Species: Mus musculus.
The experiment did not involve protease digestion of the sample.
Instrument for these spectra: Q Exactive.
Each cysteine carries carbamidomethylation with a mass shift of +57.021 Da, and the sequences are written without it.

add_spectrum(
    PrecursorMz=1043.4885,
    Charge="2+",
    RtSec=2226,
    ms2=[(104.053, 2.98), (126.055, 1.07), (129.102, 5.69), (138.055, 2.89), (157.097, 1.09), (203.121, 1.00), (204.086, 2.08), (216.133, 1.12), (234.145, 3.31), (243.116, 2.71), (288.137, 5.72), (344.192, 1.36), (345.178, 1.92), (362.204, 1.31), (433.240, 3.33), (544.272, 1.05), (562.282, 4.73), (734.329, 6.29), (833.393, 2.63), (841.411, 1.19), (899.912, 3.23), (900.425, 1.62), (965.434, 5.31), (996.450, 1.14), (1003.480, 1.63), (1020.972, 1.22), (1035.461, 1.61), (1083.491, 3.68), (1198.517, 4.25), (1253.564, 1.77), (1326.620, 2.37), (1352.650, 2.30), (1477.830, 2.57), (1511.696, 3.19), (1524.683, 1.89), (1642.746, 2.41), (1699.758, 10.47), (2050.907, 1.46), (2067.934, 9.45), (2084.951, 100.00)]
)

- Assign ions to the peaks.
  y2 +SK (234.145), y3 +Q (362.204), y4 +A (433.240), y5 +E (562.282), y7 +GD (734.329), y8 +V (833.393), y9 +Y (996.450), y10 +S (1083.491), y11 +D (1198.517), y12 +K (1326.620), y14 +GQ (1511.696), y15 +M (1642.746), y16 +G (1699.758), y17^2+ +V (899.912), y18^2+ +M (965.434), b2 +GV (157.097), b3 +M (288.137), b10 (1003.480), b12 +SY (1253.564), b15 +VGD (1524.683), y2-18 (216.133), y3-18 (344.192), y3-17 (345.178), y5-18 (544.272), a2 (129.102), immonium M (104.053)

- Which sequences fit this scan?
  GVMVGMGQKDSYVGDEAQSK, probability 99%

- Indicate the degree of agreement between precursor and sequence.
  The m/z calculates to 1043.4826, so the error is +5.6 ppm.

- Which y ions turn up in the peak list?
  y2, y3, y4, y5, y7, y8, y9, y10, y11, y12, y14, y15, y16, y17 and y18.

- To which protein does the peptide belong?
  Actin, cytoplasmic 2 (Actg1, P63260), residues 42 to 61; the same sequence is also encoded elsewhere (other genes: 6).

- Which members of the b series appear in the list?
  b2, b3, b10, b12 and b15.